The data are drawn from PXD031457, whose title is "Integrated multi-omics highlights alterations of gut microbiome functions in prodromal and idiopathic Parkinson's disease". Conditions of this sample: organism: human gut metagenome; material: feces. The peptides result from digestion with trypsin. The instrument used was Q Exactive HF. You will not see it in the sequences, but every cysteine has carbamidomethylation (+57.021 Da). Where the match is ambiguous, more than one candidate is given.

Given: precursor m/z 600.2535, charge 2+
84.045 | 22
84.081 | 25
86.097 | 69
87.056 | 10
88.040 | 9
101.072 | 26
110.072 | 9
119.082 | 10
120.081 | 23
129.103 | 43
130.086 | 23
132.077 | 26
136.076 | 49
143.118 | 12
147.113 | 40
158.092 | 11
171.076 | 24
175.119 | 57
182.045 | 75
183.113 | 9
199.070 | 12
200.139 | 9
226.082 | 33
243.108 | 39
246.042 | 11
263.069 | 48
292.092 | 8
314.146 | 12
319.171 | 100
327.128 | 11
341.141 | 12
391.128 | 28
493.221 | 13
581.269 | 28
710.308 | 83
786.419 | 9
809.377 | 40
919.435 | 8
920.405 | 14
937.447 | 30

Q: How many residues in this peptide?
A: Peptide length = 10 residues.

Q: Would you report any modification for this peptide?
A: Yes. To report: oxidation on M2.

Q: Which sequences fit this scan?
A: DM[+15.9949]QVEFDGSR [near certain]

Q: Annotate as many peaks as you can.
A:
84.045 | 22 immonium E-18
84.081 | 25 ?
86.097 | 69 ?
87.056 | 10 ?
88.040 | 9 a1
101.072 | 26 immonium Q
110.072 | 9 ?
119.082 | 10 ?
120.081 | 23 immonium F
129.103 | 43 ?
130.086 | 23 ?
132.077 | 26 ?
136.076 | 49 ?
143.118 | 12 ?
147.113 | 40 ?
158.092 | 11 y1-17
171.076 | 24 ?
175.119 | 57 y1
182.045 | 75 ?
183.113 | 9 ?
199.070 | 12 b2-64
200.139 | 9 ?
226.082 | 33 ?
243.108 | 39 ?
246.042 | 11 ?
263.069 | 48 b2
292.092 | 8 ?
314.146 | 12 ?
319.171 | 100 y3
327.128 | 11 b3-64
341.141 | 12 ?
391.128 | 28 b3
493.221 | 13 ?
581.269 | 28 y5
710.308 | 83 y6
786.419 | 9 ?
809.377 | 40 y7
919.435 | 8 y8-18
920.405 | 14 y8-17
937.447 | 30 y8

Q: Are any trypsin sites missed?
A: There are none.

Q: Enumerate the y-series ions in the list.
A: y1, y3, y5, y6, y7 and y8.

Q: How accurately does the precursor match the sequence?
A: The theoretical m/z is 600.2535, which gives an error of 0.0 ppm.

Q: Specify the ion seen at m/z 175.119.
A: m/z 175.119 is y1: the last residue (R), charge 1+.